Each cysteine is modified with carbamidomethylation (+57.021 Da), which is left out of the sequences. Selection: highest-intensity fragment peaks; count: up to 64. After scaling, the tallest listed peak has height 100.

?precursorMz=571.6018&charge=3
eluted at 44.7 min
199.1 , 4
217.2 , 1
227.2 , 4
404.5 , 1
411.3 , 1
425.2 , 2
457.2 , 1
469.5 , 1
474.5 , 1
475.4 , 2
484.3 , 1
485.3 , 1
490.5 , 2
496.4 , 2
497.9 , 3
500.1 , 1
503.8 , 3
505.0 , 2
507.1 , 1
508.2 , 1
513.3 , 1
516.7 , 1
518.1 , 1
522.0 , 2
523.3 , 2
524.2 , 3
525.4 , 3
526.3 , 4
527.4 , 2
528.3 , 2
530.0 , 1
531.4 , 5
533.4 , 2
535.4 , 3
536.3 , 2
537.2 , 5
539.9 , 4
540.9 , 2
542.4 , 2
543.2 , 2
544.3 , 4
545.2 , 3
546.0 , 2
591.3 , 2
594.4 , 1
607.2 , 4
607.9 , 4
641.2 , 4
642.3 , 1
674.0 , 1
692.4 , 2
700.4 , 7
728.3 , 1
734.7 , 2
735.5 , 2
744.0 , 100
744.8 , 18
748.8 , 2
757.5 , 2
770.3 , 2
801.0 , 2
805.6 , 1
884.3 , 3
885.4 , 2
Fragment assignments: 199.1 a2, 227.2 b2, 591.3 y5, 700.4 y11^2, 744.0 y12^2
Call: LISWYDNETGYSHK, 99%
Calculated mass: 1711.7842 Da; Mass error: -0.4 ppm; Intensity explained: 46%; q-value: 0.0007

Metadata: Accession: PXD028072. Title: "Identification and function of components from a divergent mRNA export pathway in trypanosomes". The sample was prepared from Trypanosoma cruzi Dm28c. Recorded for this sample: strain: Dm28c; genotype: wild type. Digestion was done with trypsin. Acquired on LTQ Orbitrap XL ETD. Fragment masses are of low resolution, good to about 0.5 m/z.